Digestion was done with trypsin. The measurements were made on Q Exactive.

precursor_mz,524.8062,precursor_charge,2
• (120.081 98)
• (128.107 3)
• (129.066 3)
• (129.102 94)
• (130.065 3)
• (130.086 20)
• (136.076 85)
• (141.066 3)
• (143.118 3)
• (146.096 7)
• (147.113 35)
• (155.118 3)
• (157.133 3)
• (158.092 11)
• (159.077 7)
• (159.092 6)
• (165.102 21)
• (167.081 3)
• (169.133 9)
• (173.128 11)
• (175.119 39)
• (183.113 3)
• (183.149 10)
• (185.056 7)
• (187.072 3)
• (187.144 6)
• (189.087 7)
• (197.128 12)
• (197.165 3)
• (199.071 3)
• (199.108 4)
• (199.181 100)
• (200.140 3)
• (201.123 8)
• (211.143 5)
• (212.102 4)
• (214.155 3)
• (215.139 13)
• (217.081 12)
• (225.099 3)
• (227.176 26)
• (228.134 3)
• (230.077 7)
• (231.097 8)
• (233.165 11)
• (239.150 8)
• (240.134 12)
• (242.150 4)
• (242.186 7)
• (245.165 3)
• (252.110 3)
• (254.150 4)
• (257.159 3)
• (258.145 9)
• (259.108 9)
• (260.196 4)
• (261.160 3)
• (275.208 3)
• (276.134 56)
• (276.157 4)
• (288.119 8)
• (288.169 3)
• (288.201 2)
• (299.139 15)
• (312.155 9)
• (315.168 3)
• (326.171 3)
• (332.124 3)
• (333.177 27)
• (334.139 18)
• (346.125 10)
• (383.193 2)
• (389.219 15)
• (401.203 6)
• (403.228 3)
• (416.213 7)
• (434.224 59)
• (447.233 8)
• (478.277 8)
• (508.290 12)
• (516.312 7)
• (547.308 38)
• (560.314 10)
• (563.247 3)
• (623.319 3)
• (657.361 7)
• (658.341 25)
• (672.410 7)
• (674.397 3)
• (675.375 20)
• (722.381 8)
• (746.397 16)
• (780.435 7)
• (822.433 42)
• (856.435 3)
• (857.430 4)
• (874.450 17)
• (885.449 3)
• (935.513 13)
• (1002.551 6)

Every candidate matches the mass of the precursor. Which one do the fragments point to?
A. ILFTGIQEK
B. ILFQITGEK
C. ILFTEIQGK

Option B. Ion types: b and y; matched: 6 for A, 8 for B and 5 for C.

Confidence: 0.99
Identified fragments:
120.081: immonium F
129.102: y1-H2O
130.086: y1-NH3
141.066: TG-H2O internal
147.113: y1
159.077: TG internal
187.072: GE internal
187.144: IT-CO internal
197.128: IT-H2O internal
199.181: a2
214.155: QI-CO internal
215.139: IT internal
227.176: b2
233.165: LF-CO internal
242.150: QI internal
258.145: y2-H2O
261.160: LF internal
276.134: FQ internal
276.157: y2
288.119: TGE internal
315.168: y3-H2O
333.177: y3
389.219: LFQ internal
401.203: ITGE internal
416.213: y4-H2O
434.224: y4
547.308: y5
657.361: y6-H2O
658.341: y6-NH3
822.433: y7
935.513: y8